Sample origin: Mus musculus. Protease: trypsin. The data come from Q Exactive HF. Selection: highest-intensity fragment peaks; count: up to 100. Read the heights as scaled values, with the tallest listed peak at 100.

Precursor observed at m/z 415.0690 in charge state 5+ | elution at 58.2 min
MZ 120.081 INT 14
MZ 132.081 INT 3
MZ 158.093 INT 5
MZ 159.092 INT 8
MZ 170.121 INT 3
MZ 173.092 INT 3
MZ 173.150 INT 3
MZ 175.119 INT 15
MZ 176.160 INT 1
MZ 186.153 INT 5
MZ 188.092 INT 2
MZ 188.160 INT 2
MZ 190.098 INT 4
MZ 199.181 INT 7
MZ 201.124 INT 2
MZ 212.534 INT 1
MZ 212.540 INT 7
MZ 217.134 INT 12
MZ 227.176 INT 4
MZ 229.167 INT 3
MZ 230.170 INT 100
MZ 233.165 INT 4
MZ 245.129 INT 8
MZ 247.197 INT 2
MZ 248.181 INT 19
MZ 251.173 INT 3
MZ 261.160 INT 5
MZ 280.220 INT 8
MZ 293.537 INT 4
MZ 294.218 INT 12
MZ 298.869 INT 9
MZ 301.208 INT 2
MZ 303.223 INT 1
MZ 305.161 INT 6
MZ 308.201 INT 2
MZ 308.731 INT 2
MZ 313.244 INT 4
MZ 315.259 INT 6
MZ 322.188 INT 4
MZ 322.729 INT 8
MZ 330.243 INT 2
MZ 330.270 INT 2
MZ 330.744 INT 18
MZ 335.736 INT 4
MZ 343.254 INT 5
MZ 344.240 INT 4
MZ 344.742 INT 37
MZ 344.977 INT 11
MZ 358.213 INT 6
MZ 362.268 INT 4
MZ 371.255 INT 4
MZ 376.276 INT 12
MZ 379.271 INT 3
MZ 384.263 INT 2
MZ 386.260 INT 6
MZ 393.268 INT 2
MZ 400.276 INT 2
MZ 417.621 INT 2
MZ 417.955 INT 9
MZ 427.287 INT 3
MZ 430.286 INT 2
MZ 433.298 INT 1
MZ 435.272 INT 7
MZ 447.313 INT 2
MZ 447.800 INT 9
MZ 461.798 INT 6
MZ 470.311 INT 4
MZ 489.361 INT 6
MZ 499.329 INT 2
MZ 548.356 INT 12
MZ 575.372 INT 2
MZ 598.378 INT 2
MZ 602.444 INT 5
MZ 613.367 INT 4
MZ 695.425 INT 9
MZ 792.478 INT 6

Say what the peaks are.
imm(F) 120.081
y1-NH3 158.093
y1 175.119
cleaved tag 230.170
b1++ 294.218
y2-NH3 305.161
b4+++ 308.201
y2 322.188
b2-H2O++ 335.736
b2++ 344.742
internal-PFL 358.213
b3-H2O++ 384.263
b3++ 393.268
b5+++ 427.287
y3 435.272
b4++ 461.798
y4 548.356
y7++ 575.372
y5 695.425
y6 792.478

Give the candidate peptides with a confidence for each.
[TMT6plex]-K[TMT6plex]TPHK[TMT6plex]PFLLFR (confidence 0.99)

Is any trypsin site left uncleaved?
It contains 1, located after K1.

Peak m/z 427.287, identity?
Identity of m/z 427.287: b5+++ - the first 5 residues (KTPHK), charge 3+.

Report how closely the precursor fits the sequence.
By calculation the m/z is 415.0688, which means an error of +0.6 ppm.

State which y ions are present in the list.
y1, y2, y3, y4, y5, y6 and y7.